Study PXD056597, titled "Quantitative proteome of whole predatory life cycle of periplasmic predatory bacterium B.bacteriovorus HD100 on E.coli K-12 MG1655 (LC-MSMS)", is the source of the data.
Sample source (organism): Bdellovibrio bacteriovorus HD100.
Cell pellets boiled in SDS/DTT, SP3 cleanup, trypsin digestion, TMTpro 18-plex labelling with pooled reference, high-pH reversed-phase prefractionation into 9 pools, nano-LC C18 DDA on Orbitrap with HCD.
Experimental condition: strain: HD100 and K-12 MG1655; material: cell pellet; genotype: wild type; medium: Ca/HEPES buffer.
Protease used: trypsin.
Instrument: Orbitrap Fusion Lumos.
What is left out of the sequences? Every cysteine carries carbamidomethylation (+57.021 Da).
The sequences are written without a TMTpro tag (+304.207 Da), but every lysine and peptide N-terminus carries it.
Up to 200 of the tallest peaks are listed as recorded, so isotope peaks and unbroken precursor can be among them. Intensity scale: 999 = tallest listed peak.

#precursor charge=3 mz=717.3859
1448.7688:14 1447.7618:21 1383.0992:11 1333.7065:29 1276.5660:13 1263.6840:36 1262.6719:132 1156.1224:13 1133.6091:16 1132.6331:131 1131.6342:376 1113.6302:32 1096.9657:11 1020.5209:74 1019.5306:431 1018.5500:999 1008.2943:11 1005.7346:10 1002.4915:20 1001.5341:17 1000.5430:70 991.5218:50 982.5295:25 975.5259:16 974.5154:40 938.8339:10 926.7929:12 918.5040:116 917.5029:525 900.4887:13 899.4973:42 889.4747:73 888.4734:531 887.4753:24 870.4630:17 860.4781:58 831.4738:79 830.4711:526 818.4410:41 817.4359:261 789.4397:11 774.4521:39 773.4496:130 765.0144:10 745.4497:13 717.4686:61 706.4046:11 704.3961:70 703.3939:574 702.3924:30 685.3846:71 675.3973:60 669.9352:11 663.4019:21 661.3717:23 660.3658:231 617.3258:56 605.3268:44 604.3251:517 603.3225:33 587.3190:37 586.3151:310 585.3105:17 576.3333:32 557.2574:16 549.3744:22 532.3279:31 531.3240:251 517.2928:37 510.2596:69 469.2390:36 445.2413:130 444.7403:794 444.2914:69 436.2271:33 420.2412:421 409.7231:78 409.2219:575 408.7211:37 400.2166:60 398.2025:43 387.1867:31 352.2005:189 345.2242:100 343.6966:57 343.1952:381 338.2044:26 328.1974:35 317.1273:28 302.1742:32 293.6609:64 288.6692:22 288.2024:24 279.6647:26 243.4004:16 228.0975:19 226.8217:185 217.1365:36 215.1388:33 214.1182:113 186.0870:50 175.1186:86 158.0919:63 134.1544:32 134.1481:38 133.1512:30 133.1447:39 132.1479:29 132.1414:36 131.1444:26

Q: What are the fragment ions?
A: reporter 131.1444, reporter 132.1414, reporter 132.1479, reporter 133.1447, reporter 133.1512, reporter 134.1481, reporter 134.1544, y1-NH3 158.0919, y1 175.1186, internal NA 186.0870, internal VN 214.1182, internal IT 215.1388, y2 288.2024, internal NAM 317.1273, y3-NH3 328.1974, y3 345.2242, internal SGLE 387.1867, internal PSVN 398.2025, b1 420.2412, y4 444.2914, internal PSVNA 469.2390, b2 517.2928, y5 531.3240, y5 13C 532.3279, a3 576.3333, b3-H2O 586.3151, b3-H2O 13C 587.3190, b3 604.3251, b3 13C 605.3268, y6 660.3658, y6 13C 661.3717, a4 675.3973, b4-H2O 685.3846, b4 703.3939, b4 13C 704.3961, y7 773.4496, y7 13C 774.4521, a5 789.4397, b5 817.4359, b5 13C 818.4410, y8 830.4711, y8 13C 831.4738, a6 860.4781, b6-H2O 870.4630, b6 888.4734, b6 13C 889.4747, y9-H2O 899.4973, y9 917.5029, y9 13C 918.5040, y10-H2O 1000.5430, b7-NH3 1002.4915, y10 1018.5500, y11-H2O 1113.6302, y11 1131.6342, y11 13C 1132.6331, y12 1262.6719, y12 13C 1263.6840, y13 1333.7065, y14 1447.7618, y14 13C 1448.7688

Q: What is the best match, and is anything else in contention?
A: DPSVNAMITSGLESVGIR 99%